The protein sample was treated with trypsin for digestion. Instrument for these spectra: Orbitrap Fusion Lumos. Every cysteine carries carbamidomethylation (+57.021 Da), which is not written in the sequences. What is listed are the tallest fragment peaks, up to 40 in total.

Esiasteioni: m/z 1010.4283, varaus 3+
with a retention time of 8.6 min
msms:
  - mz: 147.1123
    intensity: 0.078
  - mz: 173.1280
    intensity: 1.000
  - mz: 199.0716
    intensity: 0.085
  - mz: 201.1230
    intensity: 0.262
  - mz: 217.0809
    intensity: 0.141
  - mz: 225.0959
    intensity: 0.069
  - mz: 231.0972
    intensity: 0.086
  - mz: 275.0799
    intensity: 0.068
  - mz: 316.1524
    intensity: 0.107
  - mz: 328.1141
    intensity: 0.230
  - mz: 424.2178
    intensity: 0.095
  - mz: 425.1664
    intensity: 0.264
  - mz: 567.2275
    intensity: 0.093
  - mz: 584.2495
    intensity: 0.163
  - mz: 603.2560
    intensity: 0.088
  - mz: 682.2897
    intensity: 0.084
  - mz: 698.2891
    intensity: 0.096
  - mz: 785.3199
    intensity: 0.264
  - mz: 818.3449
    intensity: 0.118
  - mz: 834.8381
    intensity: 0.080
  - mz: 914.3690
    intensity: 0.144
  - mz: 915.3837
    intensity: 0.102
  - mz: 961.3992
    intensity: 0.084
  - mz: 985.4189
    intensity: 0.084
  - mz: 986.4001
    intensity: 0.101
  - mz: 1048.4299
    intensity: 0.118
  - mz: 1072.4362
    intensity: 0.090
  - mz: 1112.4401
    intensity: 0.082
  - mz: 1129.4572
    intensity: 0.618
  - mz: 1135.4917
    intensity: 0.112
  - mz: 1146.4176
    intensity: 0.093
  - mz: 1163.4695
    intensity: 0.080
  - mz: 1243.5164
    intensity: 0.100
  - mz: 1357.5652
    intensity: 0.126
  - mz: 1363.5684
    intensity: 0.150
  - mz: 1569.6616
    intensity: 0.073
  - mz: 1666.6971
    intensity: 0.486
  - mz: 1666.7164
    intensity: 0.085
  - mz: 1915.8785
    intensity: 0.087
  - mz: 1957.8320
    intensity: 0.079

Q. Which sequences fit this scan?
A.
- SIDTESQGSSHFSPPDDIGSAESNCNYK, 99%

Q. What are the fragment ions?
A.
- 147.1123: y1
- 173.1280: a2
- 199.0716: int DT-H2O
- 201.1230: b2
- 217.0809: int DT
- 225.0959: int SH
- 231.0972: int TE
- 275.0799: int NC
- 316.1524: b3
- 328.1141: int PDD
- 424.2178: y3
- 425.1664: int PPDD
- 567.2275: y4-NH3
- 584.2495: y4
- 682.2897: b13^2
- 698.2891: y5
- 785.3199: y6
- 818.3449: b8
- 914.3690: y7
- 1072.4362: y9
- 1112.4401: b11-NH3
- 1129.4572: b11
- 1357.5652: y12
- 1363.5684: b13
- 1569.6616: y14
- 1666.6971: y15
- 1957.8320: b19

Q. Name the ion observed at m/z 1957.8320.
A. Ion: b19. m/z: 1957.8320. Corresponds to the first 19 residues (SIDTESQGSSHFSPPDDIG), charge 1+.

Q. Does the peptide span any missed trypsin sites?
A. No missed sites.